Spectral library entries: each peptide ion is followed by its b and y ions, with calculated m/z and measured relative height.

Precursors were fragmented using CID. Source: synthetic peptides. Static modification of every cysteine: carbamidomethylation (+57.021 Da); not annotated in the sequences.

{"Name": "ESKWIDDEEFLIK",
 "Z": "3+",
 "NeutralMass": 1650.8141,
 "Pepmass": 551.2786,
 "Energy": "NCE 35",
 "peaks": {"173.092": [2, "b3^2+"], "187.144": [4, "y3^2+"], "217.082": [3, "b2"], "260.197": [40, "y2"], "266.132": [1, "b4^2+"], "325.200": [9, "y5^2+"], "345.177": [4, "b3"], "373.281": [23, "y3"], "380.187": [4, "b6^2+"], "389.721": [19, "y6^2+"], "437.701": [12, "b7^2+"], "447.234": [58, "y7^2+"], "502.222": [23, "b8^2+"], "504.748": [55, "y8^2+"], "520.349": [99, "y4"], "531.256": [29, "b4"], "561.290": [10, "y9^2+"], "566.743": [8, "b9^2+"], "640.278": [12, "b10^2+"], "644.340": [8, "b5"], "649.392": [100, "y5"], "654.330": [18, "y10^2+"], "696.820": [20, "b11^2+"], "718.377": [14, "y11^2+"], "753.362": [28, "b12^2+"], "759.367": [6, "b6"], "778.435": [56, "y6"], "874.394": [10, "b7"], "893.461": [40, "y7"], "1003.437": [3, "b8"], "1008.488": [17, "y8"], "1392.632": [1, "b11"]}}

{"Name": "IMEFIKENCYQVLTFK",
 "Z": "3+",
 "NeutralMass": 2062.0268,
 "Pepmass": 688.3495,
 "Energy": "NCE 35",
 "peaks": {"198.118": [1, "y3^2+"], "245.132": [46, "b2"], "294.181": [6, "y2"], "304.194": [1, "y5^2+"], "368.224": [3, "y6^2+"], "374.174": [27, "b3"], "395.229": [21, "y3"], "446.236": [1, "b7^2+"], "449.755": [9, "y7^2+"], "503.257": [7, "b8^2+"], "508.313": [25, "y4"], "521.243": [25, "b4"], "529.771": [10, "y8^2+"], "583.273": [21, "b9^2+"], "586.792": [8, "y9^2+"], "607.381": [35, "y5"], "634.327": [29, "b5"], "651.313": [49, "y10^2+"], "664.804": [7, "b10^2+"], "715.361": [77, "y11^2+"], "728.834": [20, "b11^2+"], "735.440": [47, "y6"], "762.422": [3, "b6"], "771.903": [100, "y12^2+"], "891.464": [5, "b7"], "898.503": [40, "y7"], "958.968": [4, "b15^2+"], "1005.507": [4, "b8"], "1058.534": [4, "y8"], "1165.538": [5, "b9"], "1172.577": [1, "y9"], "1301.620": [1, "y10"], "1328.601": [3, "b10"], "1456.660": [1, "b11"], "1542.798": [1, "y12"], "1555.728": [1, "b12"]}}

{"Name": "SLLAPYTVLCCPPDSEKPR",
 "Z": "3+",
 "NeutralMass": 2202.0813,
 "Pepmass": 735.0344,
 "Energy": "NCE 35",
 "peaks": {"265.158": [1, "y4^2+"], "272.172": [10, "y2"], "314.207": [87, "b3"], "366.188": [1, "y6^2+"], "385.245": [100, "b4"], "400.267": [2, "y3"], "414.714": [4, "y7^2+"], "463.241": [13, "y8^2+"], "482.297": [4, "b5"], "529.309": [2, "y4"], "543.256": [14, "y9^2+"], "616.341": [9, "y5"], "623.271": [31, "y10^2+"], "645.361": [26, "b6"], "679.813": [39, "y11^2+"], "729.347": [12, "y12^2+"], "746.408": [4, "b7"], "779.871": [15, "y13^2+"], "828.421": [9, "y7"], "845.477": [17, "b8"], "861.403": [23, "y14^2+"], "925.474": [9, "y8"], "958.561": [15, "b9"], "966.466": [5, "b17^2+"], "1014.992": [10, "b18^2+"], "1058.532": [1, "y18^2+"], "1085.504": [2, "y9"], "1118.591": [3, "b10"], "1278.622": [1, "b11"], "1358.619": [1, "y11"], "1375.675": [1, "b12"], "1457.688": [1, "y12"], "1587.755": [1, "b14"]}}

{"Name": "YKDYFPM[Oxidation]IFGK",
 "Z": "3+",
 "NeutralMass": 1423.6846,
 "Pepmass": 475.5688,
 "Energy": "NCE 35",
 "peaks": {"147.113": [1, "y1"], "176.105": [1, "y3^2+"], "204.100": [2, "b3^2+"], "204.134": [2, "y2"], "232.647": [1, "y4^2+"], "285.632": [1, "b4^2+"], "292.166": [3, "b2"], "351.203": [7, "y3"], "354.691": [100, "y6^2+"], "359.166": [20, "b5^2+"], "407.692": [8, "b6^2+"], "428.225": [10, "y7^2+"], "464.287": [17, "y4"], "481.210": [1, "b7^2+"], "537.752": [3, "b8^2+"], "567.270": [3, "y9^2+"], "570.256": [7, "b4"], "611.286": [12, "b9^2+"], "611.322": [12, "y5"], "631.318": [5, "y10^2+"], "639.797": [1, "b10^2+"], "708.375": [60, "y6"], "717.324": [44, "b5"], "814.377": [1, "b6"], "855.443": [1, "y7"], "961.412": [1, "b7"], "1074.496": [1, "b8"], "1133.534": [1, "y9"]}}

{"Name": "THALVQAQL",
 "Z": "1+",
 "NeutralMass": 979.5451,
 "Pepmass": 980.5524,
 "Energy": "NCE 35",
 "peaks": {"310.151": [7, "b3"], "331.198": [1, "y3"], "423.235": [14, "b4"], "459.256": [4, "y4"], "522.303": [38, "b5"], "558.325": [4, "y5"], "650.362": [38, "b6"], "671.409": [4, "y6"], "721.399": [71, "b7"], "742.446": [8, "y7"], "849.458": [100, "b8"], "879.505": [2, "y8"]}}

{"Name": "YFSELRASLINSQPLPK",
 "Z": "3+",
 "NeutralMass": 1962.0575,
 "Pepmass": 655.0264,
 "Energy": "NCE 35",
 "peaks": {"244.166": [6, "y2"], "291.684": [1, "y5^2+"], "311.139": [10, "b2"], "335.200": [1, "y6^2+"], "357.250": [1, "y3"], "392.222": [2, "y7^2+"], "398.171": [1, "b3"], "434.222": [1, "b7^2+"], "448.764": [4, "y8^2+"], "454.302": [12, "y4"], "477.738": [2, "b8^2+"], "505.306": [2, "y9^2+"], "527.214": [1, "b4"], "534.280": [8, "b9^2+"], "548.822": [1, "y10^2+"], "582.361": [8, "y5"], "584.340": [1, "y11^2+"], "590.822": [19, "b10^2+"], "640.298": [1, "b5"], "647.843": [2, "b11^2+"], "662.391": [2, "y12^2+"], "669.393": [12, "y6"], "691.359": [2, "b12^2+"], "718.933": [7, "y13^2+"], "755.388": [6, "b13^2+"], "783.436": [36, "y7"], "783.454": [36, "y14^2+"], "796.399": [2, "b6"], "803.915": [2, "b14^2+"], "826.970": [100, "y15^2+"], "860.457": [18, "b15^2+"], "867.436": [1, "b7"], "896.520": [8, "y8"], "900.504": [6, "y16^2+"], "908.983": [1, "b16^2+"], "954.468": [3, "b8"], "1009.604": [2, "y9"], "1067.552": [11, "b9"], "1096.636": [1, "y10"], "1167.673": [1, "y11"], "1180.636": [3, "b10"], "1294.679": [1, "b11"], "1381.711": [1, "b12"], "1509.770": [1, "b13"]}}

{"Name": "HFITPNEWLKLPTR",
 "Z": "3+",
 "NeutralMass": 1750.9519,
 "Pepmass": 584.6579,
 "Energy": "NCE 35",
 "peaks": {"175.119": [1, "y1"], "187.113": [1, "y3^2+"], "250.137": [1, "b4^2+"], "276.167": [1, "y2"], "285.135": [38, "b2"], "307.703": [3, "y5^2+"], "364.245": [4, "y6^2+"], "373.219": [23, "y3"], "398.219": [5, "b3"], "420.206": [4, "b7^2+"], "457.285": [11, "y7^2+"], "486.303": [32, "y4"], "499.266": [9, "b4"], "513.246": [4, "b8^2+"], "521.806": [3, "y8^2+"], "578.827": [6, "y9^2+"], "596.319": [1, "b5"], "614.398": [36, "y5"], "627.354": [31, "y10^2+"], "633.835": [1, "b10^2+"], "677.878": [23, "y11^2+"], "690.377": [8, "b11^2+"], "710.362": [4, "b6"], "727.482": [18, "y6"], "734.420": [65, "y12^2+"], "738.904": [1, "b12^2+"], "789.427": [4, "b13^2+"], "807.954": [100, "y13^2+"], "839.405": [21, "b7"], "913.562": [5, "y7"], "1025.484": [8, "b8"], "1042.604": [1, "y8"], "1138.568": [8, "b9"], "1156.647": [1, "y9"], "1253.700": [4, "y10"], "1266.663": [1, "b10"], "1354.748": [1, "y11"], "1379.747": [1, "b11"]}}